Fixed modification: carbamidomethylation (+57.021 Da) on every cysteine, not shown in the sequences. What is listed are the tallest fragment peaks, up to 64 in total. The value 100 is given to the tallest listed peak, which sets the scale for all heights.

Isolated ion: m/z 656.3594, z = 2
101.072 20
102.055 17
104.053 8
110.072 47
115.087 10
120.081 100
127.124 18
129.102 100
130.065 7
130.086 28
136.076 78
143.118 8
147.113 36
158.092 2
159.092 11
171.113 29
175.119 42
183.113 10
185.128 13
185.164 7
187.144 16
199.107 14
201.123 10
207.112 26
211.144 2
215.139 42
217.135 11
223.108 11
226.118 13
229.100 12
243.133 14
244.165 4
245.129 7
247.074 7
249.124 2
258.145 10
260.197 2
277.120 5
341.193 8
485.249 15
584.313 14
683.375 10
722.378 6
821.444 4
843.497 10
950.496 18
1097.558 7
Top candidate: LGVDMLVVGSHGK
Assignment confidence: very strong, 99%
PTMs: none
Theoretical neutral mass: 1310.7017 Da
Precursor mass error: +2.0 ppm
Backbone bonds with an ion: 6 of 12
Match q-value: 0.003
Protein: (thale cress) hypothetical protein (At1g68300, A0A178W6R0)
Location: 118-130
Assignments:
  147.113 y1
  341.193 y3
  485.249 y5
  584.313 y6
  683.375 y7
  171.113 b2
  129.102 y1-H2O
  130.086 y1-NH3
  143.118 a2
  104.053 imm M
  110.072 imm H

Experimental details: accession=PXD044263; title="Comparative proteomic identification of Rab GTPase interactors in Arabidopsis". Taxon: Arabidopsis thaliana. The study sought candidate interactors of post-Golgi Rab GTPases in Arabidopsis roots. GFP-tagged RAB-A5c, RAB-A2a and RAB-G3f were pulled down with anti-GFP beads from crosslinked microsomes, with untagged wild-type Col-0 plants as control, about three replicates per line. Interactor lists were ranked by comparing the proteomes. Experimental condition: strain: Col-0; material: roots; treatment: naphthyl acetic acid; dose: 5 µM; time: 3 days after treatment (17 days growth); medium: 0.3x Murashige and Skoog, 1% sucrose, liquid; extract: anti-GFP co-immunoprecipitation of crosslinked microsomes. Enzyme: trypsin. Spectra were acquired on Q Exactive.